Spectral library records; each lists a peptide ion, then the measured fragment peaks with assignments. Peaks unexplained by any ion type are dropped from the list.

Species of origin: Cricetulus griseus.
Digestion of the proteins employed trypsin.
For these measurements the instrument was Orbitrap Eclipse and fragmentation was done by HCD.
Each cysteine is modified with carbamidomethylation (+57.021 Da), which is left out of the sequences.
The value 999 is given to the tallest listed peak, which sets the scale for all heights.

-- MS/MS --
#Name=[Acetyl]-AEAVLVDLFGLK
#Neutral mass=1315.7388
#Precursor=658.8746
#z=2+
M/Z, height, label
143.1182, 36, int. AV-CO
147.1129, 62, y1
171.1112, 19, int. AV
173.0913, 14, int. EA-CO
183.0767, 16, int. EA-H2O
185.1647, 29, int. VL-CO
201.0872, 31, int. EA
213.1595, 28, int. VL
243.0969, 640, b2
260.1968, 29, y2
286.1387, 36, a3
296.1244, 15, b3-H2O
314.1338, 999, b3
317.2169, 141, y3
318.1793, 17, int. LFG
328.1854, 35, int. LVD
376.1853, 15, int. DLF
385.2058, 20, a4
413.2020, 328, b4
433.2065, 26, int. DLFG
464.2862, 105, y4
475.2511, 17, int. VDLF
526.2801, 65, b5
577.3688, 125, y5
625.3523, 28, b6
692.3967, 199, y6
791.4629, 337, y7
904.5475, 602, y8
1003.6153, 201, y9
1074.6516, 63, y10
ID confidence: 0.99

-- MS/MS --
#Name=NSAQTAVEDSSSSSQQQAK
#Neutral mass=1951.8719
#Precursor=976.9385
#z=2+
M/Z, height, label
202.0829, 354, b2
218.1488, 138, y2
255.1086, 82, b3-H2O
273.1193, 263, b3
401.1760, 145, b4
474.2630, 100, y4
484.2183, 83, b5-H2O
502.2232, 157, b5
555.2509, 215, b6-H2O
573.2632, 100, b6
654.3174, 113, b7-H2O
655.3087, 117, b7-NH3
672.3243, 130, b7
689.3578, 171, y6
776.3839, 144, y7
863.4286, 182, y8
950.4533, 249, y9
1037.4824, 323, y10
1152.5110, 454, y11
1263.5312, 120, y12-H2O
1281.5491, 999, y12
1380.6187, 710, y13
1451.6738, 387, y14
1552.7162, 424, y15
ID confidence: 0.99